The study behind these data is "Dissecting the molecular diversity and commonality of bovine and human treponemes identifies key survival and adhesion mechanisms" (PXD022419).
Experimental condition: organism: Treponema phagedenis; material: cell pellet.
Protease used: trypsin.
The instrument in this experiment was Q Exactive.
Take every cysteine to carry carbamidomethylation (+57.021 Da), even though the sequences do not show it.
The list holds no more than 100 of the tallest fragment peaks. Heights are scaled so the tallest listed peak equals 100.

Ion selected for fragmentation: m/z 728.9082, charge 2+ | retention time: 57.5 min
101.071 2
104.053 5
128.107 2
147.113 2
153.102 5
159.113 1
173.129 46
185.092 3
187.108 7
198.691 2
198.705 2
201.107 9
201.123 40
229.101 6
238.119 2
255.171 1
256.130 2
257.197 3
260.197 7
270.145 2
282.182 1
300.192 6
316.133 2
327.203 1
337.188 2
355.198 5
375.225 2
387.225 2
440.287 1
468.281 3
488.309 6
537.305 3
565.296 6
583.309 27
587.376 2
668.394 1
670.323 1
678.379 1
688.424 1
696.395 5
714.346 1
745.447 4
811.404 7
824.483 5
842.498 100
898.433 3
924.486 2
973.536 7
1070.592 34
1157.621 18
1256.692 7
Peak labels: 104.053: imm. M, 147.113: y1, 159.113: int. VS-CO, 173.129: a2, 185.092: int. SP, 187.108: int. VS, 201.107: int. PM-CO, 201.123: b2, 229.101: int. PM, 238.119: int. PGT-H2O, 256.130: int. PGT, 260.197: y2, 282.182: b3-H2O, 300.192: b3, 316.133: int. SPM, 355.198: int. PGTV, 375.225: y3, 387.225: b4, 468.281: int. PGTVL, 488.309: y4, 583.309: int. PGTVLD, 587.376: y5, 678.379: y13 2+, 688.424: y6, 745.447: y7, 824.483: y8-H2O, 842.498: y8, 973.536: y9, 1070.592: y10, 1157.621: y11, 1256.692: y12
Likeliest peptide: TVVSPMPGTVLDIK (high, 99%)
Mass error: +0.8 ppm | Matched intensity: 87% | Protein match: Biotin/lipoyl-binding protein (gcdC, A0A0B7GRN3) | Residues: 67-80 | Precursor neutral mass: 1455.802 Da | Residues the ladder does not order: none